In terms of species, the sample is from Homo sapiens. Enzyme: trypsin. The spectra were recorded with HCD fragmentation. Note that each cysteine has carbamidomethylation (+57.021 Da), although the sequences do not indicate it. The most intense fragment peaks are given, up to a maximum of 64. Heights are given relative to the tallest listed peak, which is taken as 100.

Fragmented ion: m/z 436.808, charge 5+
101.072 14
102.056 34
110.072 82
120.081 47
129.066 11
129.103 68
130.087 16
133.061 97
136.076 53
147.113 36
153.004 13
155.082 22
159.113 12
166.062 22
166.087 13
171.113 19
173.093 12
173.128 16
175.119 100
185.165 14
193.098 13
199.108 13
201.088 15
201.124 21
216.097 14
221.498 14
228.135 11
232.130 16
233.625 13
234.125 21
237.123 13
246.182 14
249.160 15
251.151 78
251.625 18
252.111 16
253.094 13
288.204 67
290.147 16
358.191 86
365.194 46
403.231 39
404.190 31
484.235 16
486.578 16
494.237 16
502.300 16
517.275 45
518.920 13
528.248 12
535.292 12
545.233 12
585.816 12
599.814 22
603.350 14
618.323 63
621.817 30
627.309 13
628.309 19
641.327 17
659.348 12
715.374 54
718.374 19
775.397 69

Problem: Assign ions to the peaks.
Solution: {"175.119": "y1 +R", "290.147": "y2 +D", "404.190": "y3 +N", "517.275": "y4 +L", "618.323": "y5 +T", "715.374": "y6 +P", "358.191": "y6++", "484.235": "y8++ +DH", "621.817": "y10++ +FK", "486.578": "y12+++ +SQ", "251.151": "b2 +IH", "365.194": "b3 +N", "494.237": "b4 +E", "171.113": "internal-PT-CO", "199.108": "internal-PT", "216.097": "internal-SQ", "228.135": "internal-LN", "252.111": "internal-HN", "253.094": "internal-DH", "101.072": "immonium Q", "102.056": "immonium E", "110.072": "immonium H", "120.081": "immonium F"}

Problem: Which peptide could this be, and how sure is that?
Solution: IHNEDNSQFKDHPTLNDR (99%)

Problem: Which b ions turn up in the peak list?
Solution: b2, b3 and b4.

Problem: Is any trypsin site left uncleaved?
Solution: Missed after K10; count 1.

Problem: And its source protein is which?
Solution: Serine/threonine-protein kinase tousled-like 2 (TLK2, Q86UE8), residues 444 to 461.